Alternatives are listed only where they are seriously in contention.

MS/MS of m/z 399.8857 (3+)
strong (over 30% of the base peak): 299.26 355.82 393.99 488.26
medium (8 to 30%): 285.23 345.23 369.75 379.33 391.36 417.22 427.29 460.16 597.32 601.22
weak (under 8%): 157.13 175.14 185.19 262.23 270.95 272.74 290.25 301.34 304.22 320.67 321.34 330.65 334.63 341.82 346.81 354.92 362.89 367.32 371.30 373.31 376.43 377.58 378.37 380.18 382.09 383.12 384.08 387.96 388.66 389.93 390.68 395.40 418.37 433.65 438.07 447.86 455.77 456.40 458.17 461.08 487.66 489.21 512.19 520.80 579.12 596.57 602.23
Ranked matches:
1. [+229.1629]-DN[+0.9840]HLAIER - confident
Modifications: a TMT 6/10/11-plex tag on the N-terminus and deamidation on N2
Elemental formula: C48[13C]4H85N14[15N]O17
Theoretical neutral mass: 1196.6352 Da
Precursor error: +0.0 ppm
Bond coverage: 7 of 7
From protein: Band 4.1-like protein 1 (Epb41l1, Q9Z2H5)
Taxon: Mus musculus
Measured neutral mass: 1196.635 Da
Assignments: 175.14 (y1 +R) | 304.22 (y2 +E) | 417.22 (y3 +I) | 488.26 (y4 +A) | 601.22 (y5 +L) | 301.34 (y5(2+)) | 369.75 (y6(2+) +H) | 427.29 (y7(2+) +N[+0.9840]) | 285.23 (y7(3+)) | 345.23 (b1 +[+229.1629]-D) | 460.16 (b2 +N[+0.9840]) | 597.32 (b3 +H) | 299.26 (b3(2+)) | 355.82 (b4(2+) +L) | 391.36 (b5(2+) +A) | 447.86 (b6(2+) +I) | 393.99 (precursor-H2O(3+)) | 418.37 (y3 iso1) | 461.08 (b2 iso1) | 489.21 (y4 iso1) | 602.23 (y5 iso1)

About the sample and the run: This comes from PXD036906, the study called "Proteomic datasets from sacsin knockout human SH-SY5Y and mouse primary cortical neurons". The sample under study is from Mus musculus. The study asks how loss of sacsin, the protein mutated in the inherited cerebellar ataxia ARSACS, causes cellular deficits. Sacsin knockout and wild type human SH-SY5Y cells and mouse primary cortical neurons were profiled by proteome, phosphoproteome, kinome and surfaceome analyses. The single run here is a TMT-multiplexed primary neuron proteome search result that combines both genotypes. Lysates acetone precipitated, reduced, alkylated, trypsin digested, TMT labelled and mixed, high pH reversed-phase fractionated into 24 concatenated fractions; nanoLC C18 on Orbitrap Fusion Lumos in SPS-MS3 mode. Digestion was done with trypsin. Fragmented by CID. MS2 resolution: low (0.5 m/z tolerance).